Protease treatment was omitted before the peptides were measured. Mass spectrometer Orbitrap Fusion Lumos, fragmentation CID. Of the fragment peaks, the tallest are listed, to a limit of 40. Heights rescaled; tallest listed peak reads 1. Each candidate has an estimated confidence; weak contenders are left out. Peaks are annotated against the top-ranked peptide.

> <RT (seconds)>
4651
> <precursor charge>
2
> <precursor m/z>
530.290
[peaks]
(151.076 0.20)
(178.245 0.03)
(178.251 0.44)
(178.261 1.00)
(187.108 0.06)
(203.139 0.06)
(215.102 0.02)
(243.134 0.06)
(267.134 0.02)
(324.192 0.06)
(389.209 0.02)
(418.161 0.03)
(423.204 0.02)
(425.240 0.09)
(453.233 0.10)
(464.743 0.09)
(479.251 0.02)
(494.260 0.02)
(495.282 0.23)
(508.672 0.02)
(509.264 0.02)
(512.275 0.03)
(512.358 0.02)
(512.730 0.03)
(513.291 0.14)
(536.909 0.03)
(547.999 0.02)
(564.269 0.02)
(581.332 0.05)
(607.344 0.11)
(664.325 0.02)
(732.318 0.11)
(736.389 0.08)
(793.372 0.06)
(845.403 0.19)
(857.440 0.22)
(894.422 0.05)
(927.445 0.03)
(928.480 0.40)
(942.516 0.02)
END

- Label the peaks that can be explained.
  [(203.139, "y2"), (324.192, "b3"), (425.240, "y7++"), (453.233, "b4"), (464.743, "b8++"), (479.251, "y4"), (581.332, "b5"), (607.344, "y5"), (736.389, "y6"), (857.440, "b7"), (928.480, "b8")]

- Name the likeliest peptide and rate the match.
  [Gln->pyro-Glu]-QVIEKFEAL (0.99)

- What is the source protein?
  Myosin phosphatase Rho-interacting protein (MPRIP, Q6WCQ1), residues 302 to 310.

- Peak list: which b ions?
  b3, b4, b5, b7 and b8.